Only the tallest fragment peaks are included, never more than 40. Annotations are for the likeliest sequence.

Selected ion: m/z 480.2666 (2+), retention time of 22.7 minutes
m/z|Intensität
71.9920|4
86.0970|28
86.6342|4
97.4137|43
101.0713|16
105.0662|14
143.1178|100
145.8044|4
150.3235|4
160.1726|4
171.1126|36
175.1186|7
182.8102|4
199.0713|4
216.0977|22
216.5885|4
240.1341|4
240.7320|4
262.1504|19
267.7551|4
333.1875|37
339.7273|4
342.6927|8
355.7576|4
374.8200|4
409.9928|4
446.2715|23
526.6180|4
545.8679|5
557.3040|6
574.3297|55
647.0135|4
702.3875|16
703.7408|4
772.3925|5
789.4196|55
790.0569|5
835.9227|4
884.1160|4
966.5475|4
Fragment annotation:
175.1186,y1
262.1504,y2
333.1875,y3
446.2715,y4
574.3297,y5
702.3875,y6
789.4196,y7
171.1126,b2
557.3040,y5-NH3
342.6927,y6-H2O 2+
772.3925,y7-NH3
240.1341,b3-H2O
143.1178,a2
216.0977,internal-SQ
86.0970,imm. L/I
101.0713,imm. Q
Sequences that fit:
- GLSQQLASR (prob. 99%)
PTMs: none | Elemental formula: C39H70N14O14 | Calculated mass: 958.5196 Da | Cleavages seen: 7 of 8 | Source protein: Uncharacterized protein (LOC100809384, A0A0R0J965) | Location: 236-244 | Species: Glycine max | Residues whose order the peaks leave open: G1-L2

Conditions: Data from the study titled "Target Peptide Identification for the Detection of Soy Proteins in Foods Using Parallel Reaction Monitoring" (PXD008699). Sample species: Glycine max. Soy ingredients extracted in 50 mM Tris-HCl pH 8.6 with 6 M urea, 20 mM DTT, 1% PVPP; in-solution trypsin digestion, C18 spin column cleanup; LC-MS/MS top 10 data-dependent acquisition on Q Exactive Plus Orbitrap. Experimental condition: material: seed (soy ingredient); extract: Tris-HCl urea DTT PVPP buffer, tryptic digest. Proteins were digested with trypsin. Fragmentation = HCD.